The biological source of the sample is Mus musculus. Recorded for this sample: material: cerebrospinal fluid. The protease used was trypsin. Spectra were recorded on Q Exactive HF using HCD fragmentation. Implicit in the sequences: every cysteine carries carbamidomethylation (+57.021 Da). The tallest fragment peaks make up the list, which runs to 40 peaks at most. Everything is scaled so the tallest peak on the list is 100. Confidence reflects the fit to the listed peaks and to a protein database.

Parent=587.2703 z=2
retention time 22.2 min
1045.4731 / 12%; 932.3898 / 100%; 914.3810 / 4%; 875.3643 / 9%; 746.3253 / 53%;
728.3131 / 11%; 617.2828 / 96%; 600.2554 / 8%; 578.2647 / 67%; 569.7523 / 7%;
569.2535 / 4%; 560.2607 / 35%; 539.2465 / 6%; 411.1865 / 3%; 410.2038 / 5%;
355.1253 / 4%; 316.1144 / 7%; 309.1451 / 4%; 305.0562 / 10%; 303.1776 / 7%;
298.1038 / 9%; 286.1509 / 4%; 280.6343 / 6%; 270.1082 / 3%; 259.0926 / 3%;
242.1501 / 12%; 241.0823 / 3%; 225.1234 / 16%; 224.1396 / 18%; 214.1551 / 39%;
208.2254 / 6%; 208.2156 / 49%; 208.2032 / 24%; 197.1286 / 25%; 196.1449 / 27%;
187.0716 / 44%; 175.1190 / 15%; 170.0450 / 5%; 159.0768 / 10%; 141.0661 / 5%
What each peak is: 175.12 y1; 303.18 y2; 560.26 y4; 617.28 y5; 309.15 y5^2; 746.33 y6; 875.36 y7; 932.39 y8; 1045.47 y9; 242.15 b2; 286.15 y2-NH3; 600.26 y5-NH3; 728.31 y6-H2O; 914.38 y8-H2O; 224.14 b2-H2O; 225.12 b2-NH3; 410.20 b4-H2O; 411.19 b4-NH3; 539.25 b5-H2O; 214.16 a2; 578.26 parent-H2O^2; 159.08 int. GE-CO; 187.07 int. GE; 241.08 int. EE-H2O; 259.09 int. EE; 298.10 int. GEE-H2O; 316.11 int. GEE
Top hit: QLGEEGPCQR
Confidence: very strong
Modifications: only the fixed ones; Formula: C46H76N16O18S; Monoisotopic mass: 1172.5244 Da; Error: +1.4 ppm; Explained intensity: 77%; Bond coverage: 8 of 9; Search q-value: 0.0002; Source protein: Triggering receptor expressed on myeloid cells 2 (Trem2, Q99NH8); Organism: Mus musculus; Observed mass: 1172.526 Da; Order taken from the database: P7-C8